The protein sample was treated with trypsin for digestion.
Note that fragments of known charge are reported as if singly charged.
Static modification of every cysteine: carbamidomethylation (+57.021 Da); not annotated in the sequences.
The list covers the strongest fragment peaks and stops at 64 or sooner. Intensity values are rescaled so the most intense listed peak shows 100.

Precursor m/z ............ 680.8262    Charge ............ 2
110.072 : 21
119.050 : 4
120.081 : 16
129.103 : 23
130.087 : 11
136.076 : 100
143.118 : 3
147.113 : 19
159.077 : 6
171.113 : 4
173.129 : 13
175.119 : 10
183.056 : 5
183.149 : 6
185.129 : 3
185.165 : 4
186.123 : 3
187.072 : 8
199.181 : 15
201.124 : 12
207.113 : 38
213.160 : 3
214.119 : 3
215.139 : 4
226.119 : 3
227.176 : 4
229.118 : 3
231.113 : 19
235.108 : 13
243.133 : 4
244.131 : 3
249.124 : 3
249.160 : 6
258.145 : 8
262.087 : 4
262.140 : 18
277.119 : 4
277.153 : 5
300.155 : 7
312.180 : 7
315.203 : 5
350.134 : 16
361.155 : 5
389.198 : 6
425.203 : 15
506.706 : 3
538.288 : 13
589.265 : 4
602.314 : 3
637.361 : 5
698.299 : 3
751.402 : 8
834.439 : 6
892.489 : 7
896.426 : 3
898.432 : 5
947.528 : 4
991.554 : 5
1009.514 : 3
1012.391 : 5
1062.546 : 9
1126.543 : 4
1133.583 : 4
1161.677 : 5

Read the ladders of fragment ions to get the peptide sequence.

The precursor at m/z 680.8262, charge 2+, has a neutral mass of 1359.638 Da.

Reading from the C-terminal end, the y series starts at water plus a proton (19.018):
y1 147.113: +128.095 = K
y2 262.140: +115.027 = D
y3 425.203: +163.063 = Y
y4 538.288: +113.085 = L/I
y5 637.361: +99.073 = V
y6 751.402: +114.041 = N
y7 898.432: +147.030 = M(+15.99)
y9 1126.543: +228.111 = tentatively D + L/I, or E + V, or M + P, order unknown
Interval from the last y ion to the full peptide (MH+): 234.10 = tentatively A + Y, or F + S, or H + P, order unknown

Starting from a proton (1.007), the b series reads from the N-terminus:
b2 235.108: +234.101 = tentatively A + Y, or F + S, or H + P, order unknown
b3 350.134: +115.026 = D

b 350.134 plus y 898.432 differs from the neutral mass plus two protons by 113.09 = L/I

That gives [234.101 Da]DLM[Oxidation]NVLYDK; these steps do not settle the rest. L stands for leucine or isoleucine, which have the same mass.

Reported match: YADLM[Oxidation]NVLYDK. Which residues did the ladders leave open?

234.101 Da is YA, whose residues add up to 234.100.
The peptide's calculated mass is 1359.638 Da.

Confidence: confident
Fragment annotation:
129.103	y1-H2O
130.087	y1-NH3
136.076	imm. Y
147.113	y1
159.077	internal AD-CO
185.165	internal VL-CO
186.123	internal NV-CO
187.072	internal AD
201.124	internal DL-CO
207.113	a2
213.160	internal VL
214.119	internal NV
229.118	internal DL
235.108	b2
244.131	y2-H2O
249.160	internal LY-CO
262.087	internal M[Oxidation]N
262.140	y2
277.153	internal LY
300.155	internal ADL
350.134	b3
361.155	internal M[Oxidation]NV
425.203	y3
538.288	y4
637.361	y5
751.402	y6
834.439	y7-CH4SO
898.432	y7
1062.546	y9-CH4SO
1126.543	y9
1133.583	y10-CH4SO